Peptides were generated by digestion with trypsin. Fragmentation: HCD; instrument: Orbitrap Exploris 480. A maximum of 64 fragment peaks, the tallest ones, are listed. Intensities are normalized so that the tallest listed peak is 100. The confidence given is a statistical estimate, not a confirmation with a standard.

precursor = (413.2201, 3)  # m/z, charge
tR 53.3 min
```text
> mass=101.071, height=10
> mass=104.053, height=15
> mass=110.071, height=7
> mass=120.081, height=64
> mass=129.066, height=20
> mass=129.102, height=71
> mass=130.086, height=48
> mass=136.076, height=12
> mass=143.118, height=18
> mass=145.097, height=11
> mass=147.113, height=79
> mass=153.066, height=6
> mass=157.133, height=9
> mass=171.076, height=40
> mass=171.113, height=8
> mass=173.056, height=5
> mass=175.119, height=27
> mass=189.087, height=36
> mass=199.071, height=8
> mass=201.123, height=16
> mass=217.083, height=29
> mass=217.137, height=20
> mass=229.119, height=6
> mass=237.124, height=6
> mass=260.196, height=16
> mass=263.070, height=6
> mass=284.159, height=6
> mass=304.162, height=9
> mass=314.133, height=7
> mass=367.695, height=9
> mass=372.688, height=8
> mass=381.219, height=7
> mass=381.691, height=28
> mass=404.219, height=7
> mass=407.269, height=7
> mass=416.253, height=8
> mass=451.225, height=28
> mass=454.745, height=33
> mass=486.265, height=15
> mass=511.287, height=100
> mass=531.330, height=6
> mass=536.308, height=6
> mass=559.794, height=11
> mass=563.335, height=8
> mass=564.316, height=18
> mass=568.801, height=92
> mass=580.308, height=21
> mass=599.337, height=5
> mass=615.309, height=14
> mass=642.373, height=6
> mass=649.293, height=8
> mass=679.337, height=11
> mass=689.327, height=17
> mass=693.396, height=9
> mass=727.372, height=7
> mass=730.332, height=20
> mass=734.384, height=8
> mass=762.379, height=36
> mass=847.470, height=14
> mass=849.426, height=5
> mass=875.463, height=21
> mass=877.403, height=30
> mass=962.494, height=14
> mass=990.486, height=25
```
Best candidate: TDLTRDEFLK - very likely, 95%
Precursor error: +2.8 ppm; Bond coverage: 8 of 9; Neutral mass: 1236.638 Da
What each peak is:
ion	m/z
y1	147.113
y2	260.196
y3	407.269
y4	536.308
y6++	404.219
y7++	454.745
y8++	511.287
y9++	568.801
b2	217.083
y1-H2O	129.102
y1-NH3	130.086
y9-H2O++	559.794
b2-H2O	199.071
a2	189.087
int DL-CO	201.123
int DL	229.119
int DLTR	486.265
imm(F)	120.081